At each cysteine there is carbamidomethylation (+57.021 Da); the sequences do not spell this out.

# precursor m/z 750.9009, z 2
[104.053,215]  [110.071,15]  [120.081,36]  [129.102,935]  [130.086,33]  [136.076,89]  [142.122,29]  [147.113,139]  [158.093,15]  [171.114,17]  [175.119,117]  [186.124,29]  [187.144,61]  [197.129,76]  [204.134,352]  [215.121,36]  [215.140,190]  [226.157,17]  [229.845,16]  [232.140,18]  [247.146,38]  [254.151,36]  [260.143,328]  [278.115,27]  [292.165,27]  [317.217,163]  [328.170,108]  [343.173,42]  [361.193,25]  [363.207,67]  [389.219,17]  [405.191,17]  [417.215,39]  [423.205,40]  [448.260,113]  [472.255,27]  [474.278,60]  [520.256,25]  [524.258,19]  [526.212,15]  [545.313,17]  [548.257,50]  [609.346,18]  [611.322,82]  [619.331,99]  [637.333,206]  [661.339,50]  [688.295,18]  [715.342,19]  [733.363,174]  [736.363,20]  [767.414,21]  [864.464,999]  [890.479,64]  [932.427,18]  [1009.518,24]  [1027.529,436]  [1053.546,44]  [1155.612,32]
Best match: LTMKYPGVYMLGK (99%)
PTMs: none
Chemical formula: C70H113N15O17S2
Precursor error: -0.5 ppm
Species: Nitrososphaera viennensis
Annotation: 864.464 is y8, 129.102 is y1-H2O, 1027.529 is y9, 204.134 is y2, 260.143 is int(MK), 104.053 is imm(M), 637.333 is b5, 215.140 is b2, 317.217 is y3, 147.113 is y1, 448.260 is y4, 328.170 is b3-H2O, 619.331 is b5-H2O, 136.076 is imm(Y), 611.322 is y5, 197.129 is b2-H2O, 890.479 is b8, 187.144 is a2, 474.278 is b4, 548.257 is int(PGVYM), 661.339 is int(PGVYML), 1053.546 is b9, 423.205 is int(MKY), 417.215 is int(YPGV), 254.151 is int(PGV), 130.086 is y1-NH3, 1155.612 is y10, 186.124 is y2-H2O, 292.165 is int(KY), 361.193 is int(TMK), 520.256 is int(MKYP), 767.414 is y7, 524.258 is int(TMKY), 609.346 is a5, 171.114 is int(LG), 389.219 is int(KYP)

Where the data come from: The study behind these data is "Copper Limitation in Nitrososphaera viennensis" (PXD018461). Source organism: Nitrososphaera viennensis EN76. Sample details: strain: EN76; material: cells; treatment: copper limitation (TETA chelator); time: 13 days; extract: TRIzol protein extract. The digestion used trypsin. Run on Q Exactive Plus. Fragment m/z values are singly charged equivalents where a charge could be assigned, and as recorded otherwise.